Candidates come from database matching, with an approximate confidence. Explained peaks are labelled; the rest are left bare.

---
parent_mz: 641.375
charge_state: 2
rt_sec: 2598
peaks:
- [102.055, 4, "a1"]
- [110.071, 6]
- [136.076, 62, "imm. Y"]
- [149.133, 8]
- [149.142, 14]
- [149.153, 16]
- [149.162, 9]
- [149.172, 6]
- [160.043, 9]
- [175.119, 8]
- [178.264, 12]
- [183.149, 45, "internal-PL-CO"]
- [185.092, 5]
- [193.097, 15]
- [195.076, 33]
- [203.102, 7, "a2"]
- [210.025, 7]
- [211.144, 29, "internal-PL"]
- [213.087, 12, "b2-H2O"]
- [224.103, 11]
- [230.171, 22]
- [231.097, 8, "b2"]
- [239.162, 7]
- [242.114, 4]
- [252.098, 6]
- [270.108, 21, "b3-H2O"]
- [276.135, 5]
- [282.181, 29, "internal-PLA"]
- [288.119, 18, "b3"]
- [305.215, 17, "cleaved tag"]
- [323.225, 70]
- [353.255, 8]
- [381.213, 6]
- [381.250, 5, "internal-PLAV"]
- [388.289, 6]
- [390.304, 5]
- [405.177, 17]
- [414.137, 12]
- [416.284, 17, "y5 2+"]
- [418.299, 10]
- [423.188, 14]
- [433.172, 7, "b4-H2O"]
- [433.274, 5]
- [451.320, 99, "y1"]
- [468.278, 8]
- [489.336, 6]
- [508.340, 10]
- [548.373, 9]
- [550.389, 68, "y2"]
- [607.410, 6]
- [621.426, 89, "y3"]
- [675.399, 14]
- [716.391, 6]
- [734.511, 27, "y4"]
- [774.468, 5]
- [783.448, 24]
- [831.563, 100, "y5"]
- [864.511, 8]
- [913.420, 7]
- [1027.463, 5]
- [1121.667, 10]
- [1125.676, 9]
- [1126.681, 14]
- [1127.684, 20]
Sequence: ETGYPLAVK(+304.21) - firm, 99%
PTMs: a TMTpro tag on K9
Calculated mass: 1280.7301 Da
Backbone bonds with an ion: 7 of 8
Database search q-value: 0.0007
Source protein: Ubiquitin carboxyl-terminal hydrolase 5 (Usp5, P56399)
Organism: Mus musculus
Neutral mass: 1280.735 Da

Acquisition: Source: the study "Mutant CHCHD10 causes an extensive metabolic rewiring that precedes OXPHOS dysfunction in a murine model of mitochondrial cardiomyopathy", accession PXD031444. The sample was prepared from Mus musculus. Sample details: material: heart. The digesting enzyme was trypsin. MS2 spectra: HCD, acquired on Orbitrap Fusion Lumos.